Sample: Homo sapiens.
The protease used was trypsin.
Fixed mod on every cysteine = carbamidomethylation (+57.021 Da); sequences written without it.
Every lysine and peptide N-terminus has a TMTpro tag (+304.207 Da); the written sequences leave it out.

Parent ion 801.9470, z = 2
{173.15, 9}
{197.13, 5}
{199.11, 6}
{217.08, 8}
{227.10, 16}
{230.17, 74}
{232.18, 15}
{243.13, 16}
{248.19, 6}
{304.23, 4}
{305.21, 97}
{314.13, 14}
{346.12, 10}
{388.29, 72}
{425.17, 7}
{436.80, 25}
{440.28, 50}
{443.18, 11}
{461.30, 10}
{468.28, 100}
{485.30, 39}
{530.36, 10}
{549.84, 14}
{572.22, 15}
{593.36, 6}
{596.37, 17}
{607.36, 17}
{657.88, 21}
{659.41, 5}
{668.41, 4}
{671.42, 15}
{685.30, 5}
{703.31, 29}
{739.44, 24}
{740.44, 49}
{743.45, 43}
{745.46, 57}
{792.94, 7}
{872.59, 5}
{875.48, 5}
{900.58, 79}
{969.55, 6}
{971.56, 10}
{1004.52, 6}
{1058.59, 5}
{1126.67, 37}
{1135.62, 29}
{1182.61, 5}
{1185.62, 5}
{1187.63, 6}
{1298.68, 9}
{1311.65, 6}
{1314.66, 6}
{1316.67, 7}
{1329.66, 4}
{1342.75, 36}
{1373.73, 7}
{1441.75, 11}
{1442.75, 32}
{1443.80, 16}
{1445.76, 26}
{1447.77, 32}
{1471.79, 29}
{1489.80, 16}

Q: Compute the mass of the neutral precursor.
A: The expression (m/z − 1.00728) × 2 evaluates to 1601.879 Da.

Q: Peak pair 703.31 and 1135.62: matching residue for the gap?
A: A difference of 432.31 is observed; it matches lysine (K) with a TMTpro tag, residue mass 432.30.

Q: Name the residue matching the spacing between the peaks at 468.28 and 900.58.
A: Subtraction gives 432.30, which matches the residue mass of lysine (K) with a TMTpro tag (432.30).

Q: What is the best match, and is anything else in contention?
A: YKPESEEL
Confidence in the match: very strong
Other possibilities: none

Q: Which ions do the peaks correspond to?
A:
243.13 → y2-18
305.21 → whole tag
314.13 → internal PES
346.12 → internal ESE
440.28 → a1
443.18 → internal PESE
468.28 → b1
572.22 → internal PESEE
607.36 → b5^2
659.41 → internal KPE
685.30 → y6-18
703.31 → y6
792.94 → precursor-18^2
872.59 → a2
900.58 → b2
1126.67 → b4
1135.62 → y7
1342.75 → b6
1443.80 → a7
1471.79 → b7

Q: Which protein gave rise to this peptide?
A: Protein disulfide-isomerase (P4HB, P07237), residues 327 to 334.

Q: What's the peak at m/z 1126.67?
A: Peak at m/z 1126.67, assigned b4: the first 4 residues (YKPE), charge 1+.

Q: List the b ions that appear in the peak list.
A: b1, b2, b4, b5, b6 and b7.

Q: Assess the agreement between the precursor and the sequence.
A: The calculated m/z is 801.9472, so the error is -0.2 ppm.